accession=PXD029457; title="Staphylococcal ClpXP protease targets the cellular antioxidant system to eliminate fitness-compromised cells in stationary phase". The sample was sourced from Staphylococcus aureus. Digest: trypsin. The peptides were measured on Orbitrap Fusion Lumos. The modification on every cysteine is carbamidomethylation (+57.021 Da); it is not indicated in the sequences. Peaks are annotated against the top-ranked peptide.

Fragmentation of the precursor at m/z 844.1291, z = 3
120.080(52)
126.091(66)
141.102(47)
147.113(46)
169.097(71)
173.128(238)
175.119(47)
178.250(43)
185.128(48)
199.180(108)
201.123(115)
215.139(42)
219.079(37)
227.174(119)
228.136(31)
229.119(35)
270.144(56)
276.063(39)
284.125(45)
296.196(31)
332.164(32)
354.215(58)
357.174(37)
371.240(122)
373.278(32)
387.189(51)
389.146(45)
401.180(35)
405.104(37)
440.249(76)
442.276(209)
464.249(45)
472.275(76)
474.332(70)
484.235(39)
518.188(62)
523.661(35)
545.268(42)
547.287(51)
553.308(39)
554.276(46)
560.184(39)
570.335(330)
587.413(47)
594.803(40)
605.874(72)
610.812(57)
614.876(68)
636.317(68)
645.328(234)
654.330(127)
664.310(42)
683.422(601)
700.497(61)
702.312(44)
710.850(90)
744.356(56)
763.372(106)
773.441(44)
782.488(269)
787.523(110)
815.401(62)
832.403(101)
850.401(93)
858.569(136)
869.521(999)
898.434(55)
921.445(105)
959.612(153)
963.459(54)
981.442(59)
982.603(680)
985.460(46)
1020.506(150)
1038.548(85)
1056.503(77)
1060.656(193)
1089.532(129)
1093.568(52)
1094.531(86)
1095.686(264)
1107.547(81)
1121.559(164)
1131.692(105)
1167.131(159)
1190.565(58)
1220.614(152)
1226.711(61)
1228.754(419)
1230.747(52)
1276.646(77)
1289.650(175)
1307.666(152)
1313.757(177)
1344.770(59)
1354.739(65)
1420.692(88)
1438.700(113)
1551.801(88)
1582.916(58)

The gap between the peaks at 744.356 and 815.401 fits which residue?
The two peaks differ by 71.045; this matches alanine (A), residue mass 71.037.

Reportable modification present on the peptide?
No, none.

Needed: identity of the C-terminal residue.
Lysine (K).

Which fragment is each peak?
ion	m/z
y1	147.113
a2	199.180
b2	227.174
y3	373.278
y4	474.332
y5	587.413
y12-18^2	605.874
y12^2	614.876
y6	700.497
b6	744.356
y7	787.523
b7	815.401
y8	858.569
b8-18	898.434
y9	959.612
b9-18	985.460
b10-18	1056.503
y10	1060.656
y11	1131.692
y12	1228.754

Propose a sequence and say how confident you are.
ILLCDEATSALDPATTASILTLLK
Certainty: high
Other possibilities: none

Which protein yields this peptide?
Methionine import ATP-binding protein MetN 1 (metN1, Q99WE1), residues 161 to 184.

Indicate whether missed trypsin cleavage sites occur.
None.

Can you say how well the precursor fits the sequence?
Theoretical m/z = 844.1277, thus error = +1.7 ppm.

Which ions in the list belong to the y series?
y1, y3, y4, y5, y6, y7, y8, y9, y10, y11 and y12.